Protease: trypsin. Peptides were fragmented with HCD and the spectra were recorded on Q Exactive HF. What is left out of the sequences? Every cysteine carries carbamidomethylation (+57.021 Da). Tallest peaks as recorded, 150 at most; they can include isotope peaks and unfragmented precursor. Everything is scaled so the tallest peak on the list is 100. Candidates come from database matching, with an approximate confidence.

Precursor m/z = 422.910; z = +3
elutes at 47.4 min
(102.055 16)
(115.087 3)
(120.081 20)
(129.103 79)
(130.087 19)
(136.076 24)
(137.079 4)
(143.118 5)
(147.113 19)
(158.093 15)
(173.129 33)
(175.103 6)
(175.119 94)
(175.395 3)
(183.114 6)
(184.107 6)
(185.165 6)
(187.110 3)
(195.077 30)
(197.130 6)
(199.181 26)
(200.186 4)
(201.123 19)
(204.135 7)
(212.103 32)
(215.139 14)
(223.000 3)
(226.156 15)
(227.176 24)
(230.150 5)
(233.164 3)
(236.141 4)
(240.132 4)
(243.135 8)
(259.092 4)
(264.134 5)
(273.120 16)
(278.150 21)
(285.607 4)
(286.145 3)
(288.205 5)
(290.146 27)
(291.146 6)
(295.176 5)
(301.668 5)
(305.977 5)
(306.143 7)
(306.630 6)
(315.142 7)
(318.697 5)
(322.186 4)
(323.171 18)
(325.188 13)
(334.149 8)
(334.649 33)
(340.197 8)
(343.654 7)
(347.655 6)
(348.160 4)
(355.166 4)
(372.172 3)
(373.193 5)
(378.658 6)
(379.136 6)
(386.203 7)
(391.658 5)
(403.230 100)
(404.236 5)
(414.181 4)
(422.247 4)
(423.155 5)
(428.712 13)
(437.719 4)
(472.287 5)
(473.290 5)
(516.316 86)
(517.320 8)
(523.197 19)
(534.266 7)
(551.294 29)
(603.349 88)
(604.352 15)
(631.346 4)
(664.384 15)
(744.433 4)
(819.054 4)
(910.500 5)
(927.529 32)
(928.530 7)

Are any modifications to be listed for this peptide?
Modifications to report: none.

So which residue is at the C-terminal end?
That is arginine (R).

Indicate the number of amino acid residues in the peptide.
Residues: 11.

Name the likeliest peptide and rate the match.
NPKPNLSLLDR (prob. 99%)

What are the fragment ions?
y1	175.119
y2	290.146
y3	403.230
y4	516.316
y5	603.349
y8	927.529
b2	212.103
b3	340.197
b5	551.294
b6	664.384
y1-NH3	158.093
y2-NH3	273.120
y3-NH3	386.203
y8-NH3	910.500
b2-NH3	195.077
b3-H2O	322.186
b3-NH3	323.171
b5-NH3	534.266
a2	184.107
internal-LS-CO	173.129
internal-LS-H2O	183.114
internal-LL-CO	199.181
internal-LS	201.123
internal-PK	226.156
internal-LL	227.176
internal-PNL	325.188
internal-LL-CO M+1	200.186
y2 M+1	291.146
y3 M+1	404.236
y4 M+1	517.320
y5 M+1	604.352
y8 M+1	928.530